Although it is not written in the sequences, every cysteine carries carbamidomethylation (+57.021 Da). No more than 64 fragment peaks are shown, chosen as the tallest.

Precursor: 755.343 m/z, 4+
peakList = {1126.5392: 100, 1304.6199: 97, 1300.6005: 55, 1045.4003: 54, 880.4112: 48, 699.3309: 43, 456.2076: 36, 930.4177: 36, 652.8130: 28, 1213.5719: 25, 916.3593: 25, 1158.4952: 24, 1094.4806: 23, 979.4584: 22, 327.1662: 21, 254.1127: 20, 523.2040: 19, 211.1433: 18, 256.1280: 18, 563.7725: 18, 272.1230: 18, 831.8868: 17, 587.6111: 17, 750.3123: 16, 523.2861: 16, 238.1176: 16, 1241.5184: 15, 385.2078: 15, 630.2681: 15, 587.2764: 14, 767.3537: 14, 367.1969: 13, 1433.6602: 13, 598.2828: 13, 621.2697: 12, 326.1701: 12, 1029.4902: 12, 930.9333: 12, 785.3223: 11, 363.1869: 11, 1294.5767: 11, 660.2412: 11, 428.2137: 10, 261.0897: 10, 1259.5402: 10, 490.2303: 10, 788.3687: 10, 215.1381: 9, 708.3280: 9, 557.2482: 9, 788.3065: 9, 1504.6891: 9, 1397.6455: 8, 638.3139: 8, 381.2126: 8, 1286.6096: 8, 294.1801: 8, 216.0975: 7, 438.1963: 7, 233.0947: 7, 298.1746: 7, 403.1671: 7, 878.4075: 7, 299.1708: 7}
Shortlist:
  MEFHDQQELTPSAAEPLDTKEEESEK (99%)
Mods: none; Monoisotopic mass: 3017.3448 Da; Share of listed intensity explained: 60%; Neutral mass: 3017.343 Da
Annotation: internal-PL at 211.1433; internal-LT at 215.1381; a2 at 233.0947; internal-PSA-H2O at 238.1176; internal-AAE-H2O at 254.1127; internal-PSA at 256.1280; b2 at 261.0897; internal-AAE at 272.1230; internal-PLD at 326.1701; internal-PSAA at 327.1662; y3 at 363.1869; internal-PSAAE at 456.2076; y8^2 at 490.2303; b8^2 at 523.2040; y16^3 at 587.2764; y16^3 13C at 587.6111; y5 at 621.2697; b10^2 at 630.2681; y11^2 at 652.8130; b5 at 660.2412; y12-H2O^2 at 708.3280; y6 at 750.3123; b6 at 788.3065; y14^2 at 788.3687; y15^2 at 831.8868; y7 at 878.4075; y16^2 at 880.4112; b7 at 916.3593; y17^2 at 930.9333; y8 at 979.4584; b8 at 1045.4003; y9 at 1094.4806; b10-H2O at 1241.5184; b10 at 1259.5402; y11-H2O at 1286.6096; y11 at 1304.6199; y12 at 1433.6602; y13 at 1504.6891

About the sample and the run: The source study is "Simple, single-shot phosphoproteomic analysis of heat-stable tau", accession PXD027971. Species in the dataset: Macaca mulatta and Rattus norvegicus. Sample details: material: dorsolateral prefrontal cortex; time: 28.6 years of age; age group: aged; extract: heat-stable fraction, total lysate (unenriched). Proteolytic enzyme: trypsin. Recorded on Q Exactive.